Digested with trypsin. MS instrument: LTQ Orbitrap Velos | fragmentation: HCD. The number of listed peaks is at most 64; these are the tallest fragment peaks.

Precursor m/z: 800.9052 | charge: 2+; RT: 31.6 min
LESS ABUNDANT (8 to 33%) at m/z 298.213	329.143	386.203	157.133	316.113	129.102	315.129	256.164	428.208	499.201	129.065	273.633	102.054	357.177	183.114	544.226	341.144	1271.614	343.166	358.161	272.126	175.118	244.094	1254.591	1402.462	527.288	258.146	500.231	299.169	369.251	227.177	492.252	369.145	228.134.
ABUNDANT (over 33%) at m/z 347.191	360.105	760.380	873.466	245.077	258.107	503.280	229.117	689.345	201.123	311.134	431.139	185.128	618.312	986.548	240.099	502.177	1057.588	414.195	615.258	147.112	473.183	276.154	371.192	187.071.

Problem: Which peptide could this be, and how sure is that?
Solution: LDEDAALLAADGVAEK (99%)

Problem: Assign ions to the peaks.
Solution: 102.054 [imm(E)] | 129.102 [y1-H2O] | 147.112 [y1] | 157.133 [internal AL-CO] | 185.128 [internal AL] | 187.071 [internal DA] | 201.123 [a2] | 228.134 [internal GVA] | 229.117 [b2] | 245.077 [internal DE] | 256.164 [internal AAL] | 258.107 [internal DAA] | 258.146 [y2-H2O] | 276.154 [y2] | 298.213 [internal ALL] | 315.129 [internal AADG] | 316.113 [internal EDA] | 347.191 [y3] | 357.177 [internal GVAE] | 358.161 [b3] | 360.105 [internal DED] | 369.251 [internal AALL] | 371.192 [internal DAAL] | 431.139 [internal DEDA] | 473.183 [b4] | 503.280 [y5] | 544.226 [b5] | 615.258 [b6] | 618.312 [y6] | 689.345 [y7] | 760.380 [y8] | 873.466 [y9] | 986.548 [y10] | 1057.588 [y11]